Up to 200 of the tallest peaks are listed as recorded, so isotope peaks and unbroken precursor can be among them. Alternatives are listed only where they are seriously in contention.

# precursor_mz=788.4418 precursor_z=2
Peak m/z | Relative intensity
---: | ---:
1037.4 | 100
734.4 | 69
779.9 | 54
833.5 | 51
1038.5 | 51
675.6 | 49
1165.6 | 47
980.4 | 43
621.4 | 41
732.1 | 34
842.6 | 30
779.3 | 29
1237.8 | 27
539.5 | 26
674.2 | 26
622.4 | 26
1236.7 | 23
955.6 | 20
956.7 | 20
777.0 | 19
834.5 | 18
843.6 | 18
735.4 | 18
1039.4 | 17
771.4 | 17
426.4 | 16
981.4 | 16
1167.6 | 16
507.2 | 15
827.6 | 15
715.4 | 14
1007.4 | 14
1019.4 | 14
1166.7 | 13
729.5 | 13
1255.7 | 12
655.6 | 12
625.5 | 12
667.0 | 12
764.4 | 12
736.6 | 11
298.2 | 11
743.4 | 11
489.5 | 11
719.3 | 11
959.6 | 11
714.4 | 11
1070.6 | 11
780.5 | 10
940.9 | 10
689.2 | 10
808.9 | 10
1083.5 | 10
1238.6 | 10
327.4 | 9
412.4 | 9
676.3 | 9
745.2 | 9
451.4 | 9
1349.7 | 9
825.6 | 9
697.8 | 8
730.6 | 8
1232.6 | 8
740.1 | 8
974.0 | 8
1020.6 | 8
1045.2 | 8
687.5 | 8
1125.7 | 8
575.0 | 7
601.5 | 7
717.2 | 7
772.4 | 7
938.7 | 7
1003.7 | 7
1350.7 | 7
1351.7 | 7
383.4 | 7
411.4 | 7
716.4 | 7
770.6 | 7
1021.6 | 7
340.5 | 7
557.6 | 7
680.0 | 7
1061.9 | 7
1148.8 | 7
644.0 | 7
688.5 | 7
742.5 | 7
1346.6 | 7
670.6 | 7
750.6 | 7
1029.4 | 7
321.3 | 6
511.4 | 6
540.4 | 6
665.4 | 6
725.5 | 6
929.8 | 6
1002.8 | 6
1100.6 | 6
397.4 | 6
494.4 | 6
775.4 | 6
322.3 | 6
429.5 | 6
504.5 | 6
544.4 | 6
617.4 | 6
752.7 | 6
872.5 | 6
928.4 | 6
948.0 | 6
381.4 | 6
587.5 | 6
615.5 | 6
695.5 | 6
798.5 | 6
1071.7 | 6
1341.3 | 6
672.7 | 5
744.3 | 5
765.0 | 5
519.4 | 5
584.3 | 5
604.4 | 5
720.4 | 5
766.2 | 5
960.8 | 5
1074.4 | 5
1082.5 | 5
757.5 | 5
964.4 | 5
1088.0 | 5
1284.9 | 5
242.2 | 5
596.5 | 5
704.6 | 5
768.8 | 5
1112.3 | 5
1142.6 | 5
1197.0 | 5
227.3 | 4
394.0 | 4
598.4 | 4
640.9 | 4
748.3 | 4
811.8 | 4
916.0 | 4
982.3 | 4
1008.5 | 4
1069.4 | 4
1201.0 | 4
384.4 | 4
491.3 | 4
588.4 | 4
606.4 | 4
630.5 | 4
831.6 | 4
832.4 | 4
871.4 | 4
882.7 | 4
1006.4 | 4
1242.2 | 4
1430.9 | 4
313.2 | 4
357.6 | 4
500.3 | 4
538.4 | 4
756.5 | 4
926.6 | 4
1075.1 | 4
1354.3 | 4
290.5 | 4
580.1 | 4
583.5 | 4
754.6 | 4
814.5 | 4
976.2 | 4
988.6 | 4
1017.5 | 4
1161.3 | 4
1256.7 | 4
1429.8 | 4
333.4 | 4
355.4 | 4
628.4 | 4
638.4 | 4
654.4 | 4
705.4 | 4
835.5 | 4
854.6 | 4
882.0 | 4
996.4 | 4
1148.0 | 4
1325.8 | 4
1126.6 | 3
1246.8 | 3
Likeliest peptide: ILLAQGFVINGESSK
Certainty: very high
Could also be: nothing close
Theoretical neutral mass: 1574.8668 Da
Intensity explained: 41%
Precursor neutral mass: 1574.869 Da
Order not shown by the fragments: G11-E12
Explained peaks:
227.3: b(2)
321.3: y(3)
411.4: b(4)
507.2: y(5)
511.4: a(5)
539.5: b(5)
540.4: b(5) isotope
596.5: b(6)
621.4: y(6)
675.6: y(13)^2
725.5: b(7)-H2O
732.1: y(14)^2
734.4: y(7)
735.4: y(7) isotope
743.4: b(7)
744.3: b(7) isotope
825.6: b(8)-NH3
833.5: y(8)
834.5: y(8) isotope
842.6: b(8)
843.6: b(8) isotope
955.6: b(9)
980.4: y(9)
981.4: y(9) isotope
1037.4: y(10)
1038.5: y(10) isotope
1165.6: y(11)
1166.7: y(11) isotope
1236.7: y(12)
1237.8: b(12)-H2O
1238.6: b(12)-H2O isotope
1255.7: b(12)
1256.7: b(12) isotope
1349.7: y(13)
1350.7: y(13) isotope
1429.8: b(14)
1430.9: b(14) isotope

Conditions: Species in the dataset: Bathymodiolus thermophilus and Bathymodiolus azoricus. Experimental condition: material: gill tissue. Enzymatic digestion was performed using trypsin. Expect fragment mass errors of up to 0.5 m/z.